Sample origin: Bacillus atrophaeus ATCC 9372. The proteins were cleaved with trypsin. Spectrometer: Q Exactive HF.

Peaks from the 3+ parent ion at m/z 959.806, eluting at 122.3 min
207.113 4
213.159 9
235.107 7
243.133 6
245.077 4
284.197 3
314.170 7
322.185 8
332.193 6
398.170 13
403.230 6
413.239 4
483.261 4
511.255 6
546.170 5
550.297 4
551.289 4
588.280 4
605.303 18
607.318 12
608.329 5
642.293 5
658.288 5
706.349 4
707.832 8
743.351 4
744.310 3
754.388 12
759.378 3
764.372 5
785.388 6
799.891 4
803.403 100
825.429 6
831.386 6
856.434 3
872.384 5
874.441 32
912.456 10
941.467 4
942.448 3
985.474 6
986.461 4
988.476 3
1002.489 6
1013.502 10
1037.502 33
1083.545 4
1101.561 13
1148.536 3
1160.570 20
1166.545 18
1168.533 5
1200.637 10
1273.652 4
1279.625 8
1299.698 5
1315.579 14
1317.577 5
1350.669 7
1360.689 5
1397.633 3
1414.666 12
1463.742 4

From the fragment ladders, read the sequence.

The precursor appears at m/z 959.806 with charge 3+; its neutral mass is 2876.396 Da.

Reading the y ions from the C-terminus, with water plus a proton (19.018) as the start:
y2 322.185: +303.167 = tentatively F + R, order unknown
y? 605.303: +283.118 = tentatively P + W, order unknown
y? 706.349: +101.046 = T
y? 803.403: +97.054 = P
y? 874.441: +71.038 = A
y? 1037.502: +163.061 = Y
y? 1166.545: +129.043 = E
y? 1279.625: +113.080 = L/I
y? 1350.669: +71.044 = A
y? 1463.742: +113.073 = L/I
From the last y ion up to MH+: 1413.66 = unidentified residues

Starting from a proton (1.007), the b series reads from the N-terminus:
b2 235.107: +234.100 = tentatively A + Y, or F + S, or H + P, order unknown
b3 398.170: +163.063 = Y
b4 511.255: +113.085 = L/I
b5 642.293: +131.038 = M
b6 743.351: +101.058 = T
b7 872.384: +129.033 = E
b8 985.474: +113.090 = L/I
b? 1315.579: +330.105 = unidentified residues
b? 1414.666: +99.087 = V

So far the sequence reads [gap 234.100]YLMTEL[gap 330.105]VLALEYAPT[gap 283.118][gap 303.167], with masses in place of the unread parts. I and L are not distinguished.

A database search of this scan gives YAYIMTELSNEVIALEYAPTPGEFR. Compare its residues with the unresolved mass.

234.100 Da is YA, whose residues add up to 234.100.
330.105 Da is SNE, whose residues add up to 330.118.
283.118 Da is PGE, whose residues add up to 283.117.
303.167 Da is FR, whose residues add up to 303.170.
Calculated mass 2876.394 Da; observed 2876.396 Da.

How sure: almost certain
Peak annotations:
- a2, 207.113
- int VI, 213.159
- b2, 235.107
- int EL, 243.133
- int VIA, 284.197
- int ALE, 314.170
- y2, 322.185
- b3, 398.170
- int EVIA, 413.239
- a4, 483.261
- b4, 511.255
- y5-NH3, 588.280
- y5, 605.303
- b5, 642.293
- y6, 706.349
- b6, 743.351
- y7-H2O, 785.388
- y7, 803.403
- y8-H2O, 856.434
- b7, 872.384
- y8, 874.441
- b8, 985.474
- y9, 1037.502
- y10-H2O, 1148.536
- y10, 1166.545
- b10-H2O, 1168.533
- y11, 1279.625
- b11, 1315.579
- y12, 1350.669
- b12-NH3, 1397.633
- b12, 1414.666
- y13, 1463.742